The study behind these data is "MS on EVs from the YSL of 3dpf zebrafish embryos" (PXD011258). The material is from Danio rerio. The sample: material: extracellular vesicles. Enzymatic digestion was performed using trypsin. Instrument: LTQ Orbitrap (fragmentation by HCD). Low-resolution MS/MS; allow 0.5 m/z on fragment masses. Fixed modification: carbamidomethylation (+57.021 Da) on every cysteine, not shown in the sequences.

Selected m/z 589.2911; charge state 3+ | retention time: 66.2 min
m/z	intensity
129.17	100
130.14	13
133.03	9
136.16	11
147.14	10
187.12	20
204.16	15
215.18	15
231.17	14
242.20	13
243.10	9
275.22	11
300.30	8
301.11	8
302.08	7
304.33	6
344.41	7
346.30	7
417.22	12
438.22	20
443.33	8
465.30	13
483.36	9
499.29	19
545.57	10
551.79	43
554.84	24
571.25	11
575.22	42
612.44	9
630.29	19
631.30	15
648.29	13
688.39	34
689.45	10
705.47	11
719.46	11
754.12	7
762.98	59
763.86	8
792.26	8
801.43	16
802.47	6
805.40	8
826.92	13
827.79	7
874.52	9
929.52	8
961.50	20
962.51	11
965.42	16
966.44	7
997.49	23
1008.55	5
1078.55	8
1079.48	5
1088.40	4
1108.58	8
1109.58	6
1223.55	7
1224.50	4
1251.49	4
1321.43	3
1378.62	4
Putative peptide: LKDDADFCIIHYAGK - high, 99%
Modified residues: only the fixed ones; Elemental formula: C79H120N20O24S; Calculated mass: 1764.8505 Da; Matched intensity: 68%; Bonds covered: 14 of 14; Protein's organism: Danio rerio; Measured neutral mass: 1764.851 Da
Fragment assignments:
129.17	100	y1-H2O
130.14	13	?
133.03	9	?
136.16	11	immonium Y
147.14	10	y1
187.12	20	y2-NH3
204.16	15	y2
215.18	15	?
231.17	14	?
242.20	13	b2
243.10	9	?
275.22	11	y3
300.30	8	?
301.11	8	?
302.08	7	?
304.33	6	?
344.41	7	?
346.30	7	?
417.22	12	?
438.22	20	y4
443.33	8	?
465.30	13	?
483.36	9	b8++
499.29	19	?
545.57	10	?
551.79	43	y14+++
554.84	24	y9++
571.25	11	?
575.22	42	y5
612.44	9	y10++
630.29	19	a6
631.30	15	?
648.29	13	y11++
688.39	34	y6
689.45	10	y6 isotope
705.47	11	y12++
719.46	11	?
754.12	7	?
762.98	59	y13++
763.86	8	?
792.26	8	?
801.43	16	y7
802.47	6	y7 isotope
805.40	8	b7
826.92	13	y14++
827.79	7	?
874.52	9	?
929.52	8	?
961.50	20	y8
962.51	11	y8 isotope
965.42	16	b8
966.44	7	b8 isotope
997.49	23	?
1008.55	5	?
1078.55	8	b9
1079.48	5	b9 isotope
1088.40	4	?
1108.58	8	y9
1109.58	6	y9 isotope
1223.55	7	y10
1224.50	4	y10 isotope
1251.49	4	?
1321.43	3	?
1378.62	4	?